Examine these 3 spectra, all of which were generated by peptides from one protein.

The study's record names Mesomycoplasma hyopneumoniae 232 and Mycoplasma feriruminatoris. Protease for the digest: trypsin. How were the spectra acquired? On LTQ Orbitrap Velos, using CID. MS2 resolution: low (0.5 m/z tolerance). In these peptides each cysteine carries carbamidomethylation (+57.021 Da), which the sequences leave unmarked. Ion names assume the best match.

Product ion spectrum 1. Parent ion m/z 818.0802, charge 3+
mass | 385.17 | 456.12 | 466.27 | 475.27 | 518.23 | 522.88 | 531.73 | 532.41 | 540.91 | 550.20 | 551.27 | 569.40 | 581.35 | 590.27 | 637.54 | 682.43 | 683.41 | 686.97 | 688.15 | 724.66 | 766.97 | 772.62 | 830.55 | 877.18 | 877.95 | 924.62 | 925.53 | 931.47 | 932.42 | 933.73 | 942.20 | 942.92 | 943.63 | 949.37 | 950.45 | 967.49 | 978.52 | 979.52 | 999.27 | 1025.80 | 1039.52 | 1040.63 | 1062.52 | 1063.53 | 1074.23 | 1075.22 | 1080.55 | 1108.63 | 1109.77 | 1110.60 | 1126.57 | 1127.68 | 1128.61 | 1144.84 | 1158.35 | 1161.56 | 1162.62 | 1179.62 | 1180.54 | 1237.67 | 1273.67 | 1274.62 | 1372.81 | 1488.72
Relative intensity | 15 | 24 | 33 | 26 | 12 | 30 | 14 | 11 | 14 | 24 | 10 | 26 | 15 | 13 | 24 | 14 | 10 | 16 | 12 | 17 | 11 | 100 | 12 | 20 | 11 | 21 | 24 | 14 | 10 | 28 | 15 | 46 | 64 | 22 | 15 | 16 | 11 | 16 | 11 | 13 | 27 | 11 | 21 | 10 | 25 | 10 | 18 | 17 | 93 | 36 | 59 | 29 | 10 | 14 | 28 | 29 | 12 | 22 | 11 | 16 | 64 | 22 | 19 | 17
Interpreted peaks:
ion	m/z
y3 +THK	385.17
y4 +A	456.12
y5 +L	569.40
y6 +L	682.43
y8 +NQ	924.62
y9 +D	1039.52
y10 +S	1126.57
y11 +F	1273.67
y11^2	637.54
y12 +V	1372.81
y12^2	686.97
y19^2	1074.23
y20^2 +A	1109.77
y21^2 +P	1158.35
y21^3	772.62
b9	967.49
b10 +L	1080.55
b10^2	540.91
b11 +V	1179.62
b11^2	590.27
b18^2	999.27
y10-18	1108.63
b5-18	550.20
b9-18	949.37
b10-18	1062.52
b11-18	1161.56
b11-18^2	581.35
y17^2 or b17^2	942.92
b5-18 13C	551.27
y9 13C	1040.63
y10 13C	1127.68
b11-18 13C	1162.62
b11 13C	1180.54
y11 13C	1274.62
Plausible peptides:
1. HPAFDPSQSLVFSDNQLLATHK (almost certain)

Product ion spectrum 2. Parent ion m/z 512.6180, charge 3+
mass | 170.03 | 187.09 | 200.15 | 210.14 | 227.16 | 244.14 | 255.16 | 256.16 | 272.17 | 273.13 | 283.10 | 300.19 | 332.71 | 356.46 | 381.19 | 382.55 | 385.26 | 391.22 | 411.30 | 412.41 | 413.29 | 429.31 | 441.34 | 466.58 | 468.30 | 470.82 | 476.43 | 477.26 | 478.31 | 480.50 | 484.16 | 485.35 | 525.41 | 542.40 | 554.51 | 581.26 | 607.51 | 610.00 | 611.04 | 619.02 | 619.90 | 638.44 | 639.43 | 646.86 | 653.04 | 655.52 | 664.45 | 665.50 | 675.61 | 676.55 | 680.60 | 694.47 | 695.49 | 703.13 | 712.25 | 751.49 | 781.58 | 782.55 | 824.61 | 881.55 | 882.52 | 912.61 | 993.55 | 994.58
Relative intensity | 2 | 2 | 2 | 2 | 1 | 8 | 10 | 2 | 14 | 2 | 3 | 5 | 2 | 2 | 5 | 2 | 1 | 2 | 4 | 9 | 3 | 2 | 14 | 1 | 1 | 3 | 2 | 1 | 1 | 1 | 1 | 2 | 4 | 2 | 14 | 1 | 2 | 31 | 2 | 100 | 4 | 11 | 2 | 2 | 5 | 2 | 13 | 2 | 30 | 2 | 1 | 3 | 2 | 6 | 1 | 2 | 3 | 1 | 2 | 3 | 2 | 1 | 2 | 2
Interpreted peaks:
ion	m/z
y2 +PK	244.14
y3 +H	381.19
y5 +LL	607.51
y6 +G	664.45
y8 +GC	881.55
y8^2	441.34
y10^2 +IL	554.51
y11^2 +E	619.02
y12^2 +I	675.61
b2 +WI	300.19
y11-18^2	610.00
b3-18	411.30
b6-18	694.47
a2	272.17
y6 13C	665.50
y8 13C	882.52
Plausible peptides:
1. WIEILGCGLLHPK (almost certain)

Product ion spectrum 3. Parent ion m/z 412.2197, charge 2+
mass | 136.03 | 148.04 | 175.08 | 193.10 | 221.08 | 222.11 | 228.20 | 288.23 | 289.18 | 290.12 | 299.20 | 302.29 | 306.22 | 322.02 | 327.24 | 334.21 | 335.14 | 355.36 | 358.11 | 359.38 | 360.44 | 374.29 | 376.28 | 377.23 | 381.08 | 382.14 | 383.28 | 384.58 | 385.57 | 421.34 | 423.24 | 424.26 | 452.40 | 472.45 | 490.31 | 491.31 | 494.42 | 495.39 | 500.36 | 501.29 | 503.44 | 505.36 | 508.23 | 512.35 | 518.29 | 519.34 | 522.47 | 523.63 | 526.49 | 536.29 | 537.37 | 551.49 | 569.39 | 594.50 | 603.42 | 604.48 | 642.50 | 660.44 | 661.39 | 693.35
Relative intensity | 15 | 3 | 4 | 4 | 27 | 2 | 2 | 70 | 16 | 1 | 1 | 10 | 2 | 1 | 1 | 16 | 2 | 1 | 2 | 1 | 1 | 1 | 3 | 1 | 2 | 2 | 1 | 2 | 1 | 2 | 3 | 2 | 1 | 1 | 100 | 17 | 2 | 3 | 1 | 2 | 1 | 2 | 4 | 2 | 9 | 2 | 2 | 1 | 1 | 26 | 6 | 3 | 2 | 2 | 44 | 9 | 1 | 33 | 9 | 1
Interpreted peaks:
ion	m/z
y1 +R	175.08
y2 +I	288.23
y4 +SD	490.31
y5 +I	603.42
y5^2	302.29
y6 +G	660.44
b2 +YG	221.08
b3 +I	334.21
b5 +SD	536.29
b5-18	518.29
a2	193.10
a5	508.23
y4 13C	491.31
b5-18 13C	519.34
b5 13C	537.37
y5 13C	604.48
y6 13C	661.39
Plausible peptides:
1. YGISDIR (almost certain)

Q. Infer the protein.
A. phenylalanine--tRNA ligase (pheS, Q601U5, Mesomycoplasma hyopneumoniae).

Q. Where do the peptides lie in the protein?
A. HPAFDPSQSLVFSDNQLLATHK (48-69), WIEILGCGLLHPK (165-177), YGISDIR (206-212).

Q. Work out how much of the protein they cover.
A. The peptides include 42 of the 226 residues of the protein (19%).